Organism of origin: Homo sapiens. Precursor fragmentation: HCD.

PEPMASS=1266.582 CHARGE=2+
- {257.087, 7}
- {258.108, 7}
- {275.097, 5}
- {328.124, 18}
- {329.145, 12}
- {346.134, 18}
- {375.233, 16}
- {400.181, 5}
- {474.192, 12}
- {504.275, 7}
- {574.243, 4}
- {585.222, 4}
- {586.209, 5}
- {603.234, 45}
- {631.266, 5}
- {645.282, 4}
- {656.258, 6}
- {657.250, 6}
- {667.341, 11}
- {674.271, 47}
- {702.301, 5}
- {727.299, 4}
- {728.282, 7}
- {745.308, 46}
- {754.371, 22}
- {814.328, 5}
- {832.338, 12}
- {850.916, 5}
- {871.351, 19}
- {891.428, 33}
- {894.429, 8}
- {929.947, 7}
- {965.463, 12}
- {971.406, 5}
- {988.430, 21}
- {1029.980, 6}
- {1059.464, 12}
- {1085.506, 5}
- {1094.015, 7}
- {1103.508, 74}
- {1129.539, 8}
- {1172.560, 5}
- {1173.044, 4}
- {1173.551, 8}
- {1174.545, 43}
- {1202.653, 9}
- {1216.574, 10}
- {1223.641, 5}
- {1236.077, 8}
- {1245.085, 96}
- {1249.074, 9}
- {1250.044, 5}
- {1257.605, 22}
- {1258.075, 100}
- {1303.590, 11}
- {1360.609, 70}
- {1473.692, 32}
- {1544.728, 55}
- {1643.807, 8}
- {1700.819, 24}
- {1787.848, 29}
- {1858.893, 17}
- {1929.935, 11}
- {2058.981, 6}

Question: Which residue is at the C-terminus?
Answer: R (arginine).

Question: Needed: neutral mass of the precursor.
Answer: From (m/z − 1.00728) × 2 we get 2531.149 Da.

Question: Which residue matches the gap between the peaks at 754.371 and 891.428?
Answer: The distance between the peaks is 137.057, which fits the residue mass of histidine (H), 137.059.

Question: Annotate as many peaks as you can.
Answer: 375.233: y3 +SLR, 504.275: y4 +E, 667.341: y5 +Y, 754.371: y6 +S, 891.428: y7 +H, 1103.508: y9 +PD, 1174.545: y10 +A, 1303.590: y11 +E, 1360.609: y12 +G, 1473.692: y13 +L, 1544.728: y14 +A, 1643.807: y15 +V, 1700.819: y16 +G, 850.916: y16²⁺, 1787.848: y17 +S, 894.429: y17²⁺, 1858.893: y18 +A, 929.947: y18²⁺, 745.308: b7, 832.338: b8 +S, 988.430: b10 +GV, 1059.464: b11 +A, 1085.506: y9-H2O, 656.258: b6-H2O, 814.328: b8-H2O, 871.351: b9-H2O, 971.406: b10-NH3, 1258.075: parent-NH3²⁺, 258.108: internal-QE, 329.145: internal-AQE

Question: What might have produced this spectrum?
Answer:
1) [+42.0106]-SSAQEEASGVALGEAPDHSYESLR (confident)

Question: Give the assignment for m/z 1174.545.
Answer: Assignment for m/z 1174.545: y10, i.e. the last 10 residues (APDHSYESLR), charge 1+.

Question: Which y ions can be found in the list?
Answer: y3, y4, y5, y6, y7, y9, y10, y11, y12, y13, y14, y15, y16, y17 and y18.

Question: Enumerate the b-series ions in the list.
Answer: b7, b8, b10 and b11.